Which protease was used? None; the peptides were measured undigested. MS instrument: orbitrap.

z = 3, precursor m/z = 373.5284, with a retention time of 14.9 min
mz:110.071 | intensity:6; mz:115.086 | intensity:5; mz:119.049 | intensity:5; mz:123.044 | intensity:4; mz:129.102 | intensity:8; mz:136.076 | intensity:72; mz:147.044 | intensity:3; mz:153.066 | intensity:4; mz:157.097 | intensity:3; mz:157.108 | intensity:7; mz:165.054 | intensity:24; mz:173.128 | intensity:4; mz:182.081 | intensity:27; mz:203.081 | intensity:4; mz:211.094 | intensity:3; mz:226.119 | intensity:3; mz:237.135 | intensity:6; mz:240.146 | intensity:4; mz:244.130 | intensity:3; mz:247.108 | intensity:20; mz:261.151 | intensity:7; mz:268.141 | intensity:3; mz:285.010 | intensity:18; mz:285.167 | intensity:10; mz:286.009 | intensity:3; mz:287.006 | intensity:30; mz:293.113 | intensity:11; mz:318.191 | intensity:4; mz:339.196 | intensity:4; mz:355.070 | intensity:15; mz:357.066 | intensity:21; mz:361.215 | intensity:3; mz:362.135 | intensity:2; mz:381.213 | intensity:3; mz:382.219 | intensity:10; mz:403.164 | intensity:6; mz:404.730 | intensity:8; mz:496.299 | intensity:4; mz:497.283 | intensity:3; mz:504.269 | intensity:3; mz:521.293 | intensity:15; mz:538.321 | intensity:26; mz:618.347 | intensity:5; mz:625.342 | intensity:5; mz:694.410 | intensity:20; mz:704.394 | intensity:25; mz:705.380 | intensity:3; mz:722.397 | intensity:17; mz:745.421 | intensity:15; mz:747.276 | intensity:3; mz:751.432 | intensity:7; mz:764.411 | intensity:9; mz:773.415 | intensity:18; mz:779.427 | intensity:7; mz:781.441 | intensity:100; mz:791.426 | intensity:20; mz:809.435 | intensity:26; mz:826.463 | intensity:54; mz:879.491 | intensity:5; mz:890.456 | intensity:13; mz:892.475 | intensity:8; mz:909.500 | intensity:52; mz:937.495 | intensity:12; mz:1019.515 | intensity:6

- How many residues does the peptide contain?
  Length: 9 residues.

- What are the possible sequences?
  RQPRPSSQY, 0.99

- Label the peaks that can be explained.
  {"imm(Y)": 136.076, "y1": 182.081, "b4-NH3^2": 261.151, "b2-NH3": 268.141, "b2": 285.167, "y2-NH3": 293.113, "b5^2": 318.191, "b3": 382.219, "b4-NH3": 521.293, "b4": 538.321, "b5-NH3": 618.347, "b6-H2O": 704.394, "b6-NH3": 705.380, "a7": 781.441, "b7-H2O": 791.426, "b7": 809.435, "a8": 909.500, "b8": 937.495}

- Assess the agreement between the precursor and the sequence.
  Error in ppm: +0.5 (calculated m/z 373.5282).

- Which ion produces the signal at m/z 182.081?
  m/z 182.081 is due to y1, that is, the last residue (Y), charge 1+.